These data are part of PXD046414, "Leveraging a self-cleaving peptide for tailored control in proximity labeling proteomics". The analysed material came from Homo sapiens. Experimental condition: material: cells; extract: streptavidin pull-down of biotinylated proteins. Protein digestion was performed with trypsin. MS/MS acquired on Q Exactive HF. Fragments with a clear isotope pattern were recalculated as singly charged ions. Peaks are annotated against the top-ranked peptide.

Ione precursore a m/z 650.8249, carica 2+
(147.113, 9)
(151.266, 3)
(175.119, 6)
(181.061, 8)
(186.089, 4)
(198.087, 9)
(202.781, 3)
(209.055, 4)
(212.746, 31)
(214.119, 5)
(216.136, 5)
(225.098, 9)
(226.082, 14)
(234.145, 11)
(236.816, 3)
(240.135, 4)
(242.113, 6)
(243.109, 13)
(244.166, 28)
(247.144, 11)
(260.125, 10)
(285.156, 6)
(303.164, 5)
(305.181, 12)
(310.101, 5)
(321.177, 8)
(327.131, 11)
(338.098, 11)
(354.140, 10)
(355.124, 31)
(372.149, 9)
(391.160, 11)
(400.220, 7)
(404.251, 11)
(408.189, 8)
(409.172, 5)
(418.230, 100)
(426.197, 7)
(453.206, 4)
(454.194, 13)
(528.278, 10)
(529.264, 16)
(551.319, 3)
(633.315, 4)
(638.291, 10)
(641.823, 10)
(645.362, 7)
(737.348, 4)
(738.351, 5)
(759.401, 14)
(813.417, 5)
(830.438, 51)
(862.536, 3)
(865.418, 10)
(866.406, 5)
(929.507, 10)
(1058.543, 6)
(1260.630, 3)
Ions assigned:
mz,ion
147.113,y1
234.145,y2
321.177,y3
418.230,y4
645.362,y6
759.401,y7
830.438,y8
929.507,y9
1058.543,y10
243.109,b2
372.149,b3
216.136,y2-H2O
303.164,y3-H2O
400.220,y4-H2O
528.278,y5-H2O
529.264,y5-NH3
813.417,y8-NH3
225.098,b2-H2O
226.082,b2-NH3
354.140,b3-H2O
355.124,b3-NH3
453.206,b4-H2O
454.194,b4-NH3
638.291,b6-H2O
865.418,b8-H2O
866.406,b8-NH3
641.823,prec-H2O^2+
186.089,int(AN)
214.119,int(NV)
285.156,int(VAN)
Suggested sequence: QNEVANVQPSSK
Confidence: highly likely
Modified residues: none
Elemental formula: C53H89N17O21
Precursor error: -5.1 ppm
Intensity explained: 64%
Backbone bonds with an ion: 9 of 11
Observed mass: 1299.635 Da